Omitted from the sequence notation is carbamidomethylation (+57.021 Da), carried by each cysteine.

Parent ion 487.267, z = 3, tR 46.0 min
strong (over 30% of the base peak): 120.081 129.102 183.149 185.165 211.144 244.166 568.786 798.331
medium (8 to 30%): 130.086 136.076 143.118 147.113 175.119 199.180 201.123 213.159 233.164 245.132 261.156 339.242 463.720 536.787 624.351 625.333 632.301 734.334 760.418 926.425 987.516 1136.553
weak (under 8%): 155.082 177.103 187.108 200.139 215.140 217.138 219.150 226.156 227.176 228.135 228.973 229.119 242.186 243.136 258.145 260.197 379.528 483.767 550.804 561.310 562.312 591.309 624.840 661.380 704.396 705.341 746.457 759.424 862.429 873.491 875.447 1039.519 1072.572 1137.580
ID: IPLPLKPDM(+15.99)YEK 99%
Mods: oxidation on M9
Theoretical neutral mass: 1458.7792 Da
Matched intensity: 54%
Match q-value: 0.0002
Observed mass: 1458.779 Da
Residues the ladder does not order: I1-P2, P7-E11
Identified fragments: {"y1-H2O": 129.102, "y1-NH3": 130.086, "Imm-Y": 136.076, "y1": 147.113, "a2": 183.149, "b2": 211.144, "y2-H2O": 258.145, "internal PLK": 339.242, "y9³⁺": 379.528, "y7²⁺": 463.720, "y9-CH4SO²⁺": 536.787, "y9²⁺": 568.786, "y10²⁺": 625.333, "y6-CH4SO": 734.334, "y6": 798.331, "y7-CH4SO": 862.429, "y7": 926.425, "y8": 1039.519, "y9-CH4SO": 1072.572, "y9": 1136.553}

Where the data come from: Conditions of this sample: organism: Metallosphaera javensis and Candidatus Micrarchaeota ARM-1; material: whole cells; treatment: co-culture with symbiont ARM-1. Digestion: trypsin. Data were collected with HCD fragmentation on Orbitrap Exploris 480.